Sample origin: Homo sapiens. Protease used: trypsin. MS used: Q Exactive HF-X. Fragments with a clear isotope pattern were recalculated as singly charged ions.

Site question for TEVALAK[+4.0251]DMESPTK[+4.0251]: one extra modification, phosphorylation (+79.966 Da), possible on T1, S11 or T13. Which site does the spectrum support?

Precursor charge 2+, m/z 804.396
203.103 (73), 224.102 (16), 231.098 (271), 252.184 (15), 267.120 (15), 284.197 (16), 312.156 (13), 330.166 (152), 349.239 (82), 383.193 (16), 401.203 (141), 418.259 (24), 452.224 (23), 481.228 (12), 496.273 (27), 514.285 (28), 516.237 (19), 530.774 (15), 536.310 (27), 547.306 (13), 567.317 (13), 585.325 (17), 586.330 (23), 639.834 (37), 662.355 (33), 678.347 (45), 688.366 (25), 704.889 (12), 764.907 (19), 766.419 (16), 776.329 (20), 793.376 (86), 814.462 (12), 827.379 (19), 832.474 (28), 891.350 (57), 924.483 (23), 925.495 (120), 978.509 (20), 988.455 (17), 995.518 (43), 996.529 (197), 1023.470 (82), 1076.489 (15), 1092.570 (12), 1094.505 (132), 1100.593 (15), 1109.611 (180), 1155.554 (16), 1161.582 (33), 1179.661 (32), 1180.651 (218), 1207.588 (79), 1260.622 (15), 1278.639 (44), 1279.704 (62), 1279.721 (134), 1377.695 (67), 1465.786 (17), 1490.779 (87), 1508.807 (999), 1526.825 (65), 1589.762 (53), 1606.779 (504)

So it is S11: TEVALAK[+4.0251]DMES[+79.9663]PTK[+4.0251]. y2 at 252.184 and y3 at 349.239 can be matched with the modification on S11, but not with it on T13. When tested against b2 at 231.098, b3 at 330.166 and b4 at 401.203, the placement at S11 holds and the placement at T1 does not.

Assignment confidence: 99%
Peak labels:
- b2, 231.098
- y11-H3PO4, 1180.651
- y9-H3PO4, 996.529
- y10-H3PO4, 1109.611
- b3, 330.166
- b4, 401.203
- y12-H3PO4, 1279.721
- y9, 1094.505
- y8-H3PO4, 925.495
- y7-H3PO4, 793.376
- y3, 349.239
- y8, 1023.470
- y10, 1207.588
- a2, 203.103
- y12, 1377.695
- y7, 891.350
- y6-H3PO4, 678.347
- b11-H3PO4, 1161.582
- b8, 832.474
- b5, 514.285
- b5-H2O, 496.273
- y4-H3PO4, 418.259
- y4, 516.237
- b6, 585.325
- b4-H2O, 383.193
- int. VAL, 284.197
- y9-H2O, 1076.489
- y2, 252.184
- y11-H2O, 1260.622
- b3-H2O, 312.156
- b6-H2O, 567.317
- y5-H3PO4, 547.306
- b8-H2O, 814.462
- y13-H3PO4^2, 704.889